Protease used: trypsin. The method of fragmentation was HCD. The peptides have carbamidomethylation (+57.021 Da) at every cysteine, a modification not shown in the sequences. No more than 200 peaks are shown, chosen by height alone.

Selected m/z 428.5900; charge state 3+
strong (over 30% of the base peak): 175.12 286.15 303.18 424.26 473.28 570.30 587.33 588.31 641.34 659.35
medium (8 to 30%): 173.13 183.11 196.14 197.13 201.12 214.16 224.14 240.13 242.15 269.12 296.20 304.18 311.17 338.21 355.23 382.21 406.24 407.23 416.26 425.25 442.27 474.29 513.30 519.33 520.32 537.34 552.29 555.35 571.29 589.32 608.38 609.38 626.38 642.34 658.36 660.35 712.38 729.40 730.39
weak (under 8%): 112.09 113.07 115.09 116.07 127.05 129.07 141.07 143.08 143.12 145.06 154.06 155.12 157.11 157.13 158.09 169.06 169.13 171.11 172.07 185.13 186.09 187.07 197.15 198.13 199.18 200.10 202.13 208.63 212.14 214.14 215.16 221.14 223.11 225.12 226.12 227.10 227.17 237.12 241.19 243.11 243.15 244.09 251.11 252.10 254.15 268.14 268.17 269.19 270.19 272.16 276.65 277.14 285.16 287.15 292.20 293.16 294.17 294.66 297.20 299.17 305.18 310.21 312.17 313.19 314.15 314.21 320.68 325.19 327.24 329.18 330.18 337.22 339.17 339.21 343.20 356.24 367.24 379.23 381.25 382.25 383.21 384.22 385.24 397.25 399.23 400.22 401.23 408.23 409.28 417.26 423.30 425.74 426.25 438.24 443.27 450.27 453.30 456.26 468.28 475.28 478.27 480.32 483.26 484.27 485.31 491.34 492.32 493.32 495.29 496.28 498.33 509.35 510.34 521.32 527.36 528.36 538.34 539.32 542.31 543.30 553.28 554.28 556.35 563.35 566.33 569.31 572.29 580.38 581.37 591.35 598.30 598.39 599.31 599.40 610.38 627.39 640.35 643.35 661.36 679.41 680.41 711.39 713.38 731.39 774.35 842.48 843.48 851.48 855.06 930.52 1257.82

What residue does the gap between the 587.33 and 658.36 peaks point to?
Observed difference: 71.03. Matching residue: alanine (A). Residue mass: 71.04.

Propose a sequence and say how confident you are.
QLLSLAANGIQR [0.90]

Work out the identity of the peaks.
473.28 y4
303.18 y2
587.33 y5
641.34 y6-NH3
424.26 b4-H2O
570.30 y5-NH3
286.15 y2-NH3
175.12 y1
658.36 y6
537.34 b5-H2O
474.29 y4 M+1
442.27 b4
416.26 y3
242.15 b2
608.38 b6-H2O
214.16 a2
173.13 int LS-CO
201.12 int LS
712.38 y7-NH3
642.34 y6-NH3 M+1
355.23 b3
224.14 b2-H2O
609.38 b6-H2O M+1
729.40 y7
338.21 b3-NH3
304.18 y2 M+1
555.35 b5
626.38 b6
296.20 int LLS-H2O
183.11 int LS-H2O
337.22 b3-H2O
143.12 int GI-CO
272.16 int SLA
115.09 int AA-CO
314.21 int LLS
527.36 a5
172.07 int NG
713.38 y7-NH3 M+1
143.08 int AA
186.09 int AN
679.41 b7-H2O
385.24 int LSLA
456.26 y4-NH3
185.13 int LA
158.09 y1-NH3
287.15 y2-NH3 M+1
225.12 b2-NH3
417.26 y3 M+1
254.15 int SLA-H2O
643.35 y6-NH3 M+2
227.17 int LL
598.39 a6
157.13 int LA-CO
199.18 int LL-CO
356.24 b3 M+1
443.27 b4 M+1
627.39 b6 M+1
299.17 int GIQ
243.11 int ANG
339.21 b3-NH3 M+1
556.35 b5 M+1
171.11 int GI
208.63 y3 2+
243.15 b2 M+1
215.16 a2 M+1
599.40 a6 M+1
842.48 y8
314.15 int AANG
112.09 immonium R-NH3
297.20 int LLS-H2O M+1
680.41 b7-H2O M+1
327.24 a3
294.17 y5 2+
343.20 int SLAA
399.23 y3-NH3
528.36 a5 M+1
305.18 y2 M+2
202.13 int LS M+1
157.11 y1-H2O

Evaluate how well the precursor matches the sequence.
Taking 428.5859 as the calculated m/z, the error equals +9.7 ppm.

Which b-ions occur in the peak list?
b2, b3, b4, b5 and b6.

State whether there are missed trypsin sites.
None were missed.

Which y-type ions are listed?
y1, y2, y3, y4, y5, y6, y7 and y8.